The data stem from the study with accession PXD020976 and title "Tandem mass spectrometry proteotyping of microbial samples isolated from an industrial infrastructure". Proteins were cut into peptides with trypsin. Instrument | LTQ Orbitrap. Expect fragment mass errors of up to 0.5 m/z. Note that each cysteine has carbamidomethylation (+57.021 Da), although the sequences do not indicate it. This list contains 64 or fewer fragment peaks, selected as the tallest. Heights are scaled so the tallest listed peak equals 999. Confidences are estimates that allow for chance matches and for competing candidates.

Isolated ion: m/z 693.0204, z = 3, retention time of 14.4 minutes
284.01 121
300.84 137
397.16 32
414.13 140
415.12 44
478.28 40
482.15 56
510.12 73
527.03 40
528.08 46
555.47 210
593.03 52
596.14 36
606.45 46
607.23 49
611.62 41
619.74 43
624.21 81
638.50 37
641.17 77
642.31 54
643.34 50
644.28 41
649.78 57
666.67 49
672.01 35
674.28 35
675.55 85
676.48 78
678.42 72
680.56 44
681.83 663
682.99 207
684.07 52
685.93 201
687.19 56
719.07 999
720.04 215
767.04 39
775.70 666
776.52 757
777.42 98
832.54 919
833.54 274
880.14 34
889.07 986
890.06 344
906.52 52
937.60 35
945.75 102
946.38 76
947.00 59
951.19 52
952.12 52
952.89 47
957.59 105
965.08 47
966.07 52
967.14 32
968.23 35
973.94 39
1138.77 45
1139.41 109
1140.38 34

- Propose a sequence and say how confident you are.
  WNLLNPTEPQRESHVEK (prob. 99%)

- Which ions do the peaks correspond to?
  [(619.74, "y10++"), (719.07, "y12++"), (775.70, "y13++"), (832.54, "y14++"), (889.07, "y15++"), (945.75, "y16++"), (300.84, "b2+"), (414.13, "b3+"), (527.03, "b4+"), (641.17, "b5+"), (968.23, "b8+"), (675.55, "b11++"), (966.07, "b16++"), (284.01, "b2-NH3+"), (510.12, "b4-NH3+"), (624.21, "b5-NH3+"), (555.47, "y9++ or y14+++"), (415.12, "b3+ 13C")]